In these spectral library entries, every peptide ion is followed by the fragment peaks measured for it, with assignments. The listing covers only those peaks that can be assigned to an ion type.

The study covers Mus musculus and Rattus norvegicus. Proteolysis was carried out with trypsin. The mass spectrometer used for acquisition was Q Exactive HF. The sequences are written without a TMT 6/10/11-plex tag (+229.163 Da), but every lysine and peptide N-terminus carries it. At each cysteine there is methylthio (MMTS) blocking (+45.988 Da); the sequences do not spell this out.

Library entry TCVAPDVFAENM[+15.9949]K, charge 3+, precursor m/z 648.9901
120.080, 99% F immonium
173.091, 5% internal-AE-CO
185.091, 7% internal-PD-CO
191.117, 9% internal-FA-CO
201.086, 5% internal-AE
213.085, 45% internal-PD
219.111, 6% internal-FA
230.169, 59% intact tag
284.122, 2% internal-APD
303.221, 8% a1
312.154, 10% internal-PDV
319.179, 9% y3(2+)
331.216, 22% b1
374.695, 4% y4-H2O(2+)
376.273, 43% y1
452.217, 14% a2
459.309, 21% y2-CH4SO
462.198, 2% b2-H2O
480.212, 50% b2
523.309, 16% y2
551.285, 30% a3
573.352, 25% y3-CH4SO
579.280, 56% b3
620.321, 2% y3-NH3
637.350, 22% y3
702.394, 21% y4-CH4SO
748.377, 5% y4-H2O
749.366, 5% y4-NH3
766.391, 18% y4
773.431, 13% y5-CH4SO
820.402, 6% y5-NH3
837.430, 15% y5
862.395, 100% b6
920.497, 6% y6-CH4SO
933.468, 5% a7
961.462, 57% b7
984.491, 4% y6
1108.533, 10% b8
1179.570, 5% b9
Probability: 0.99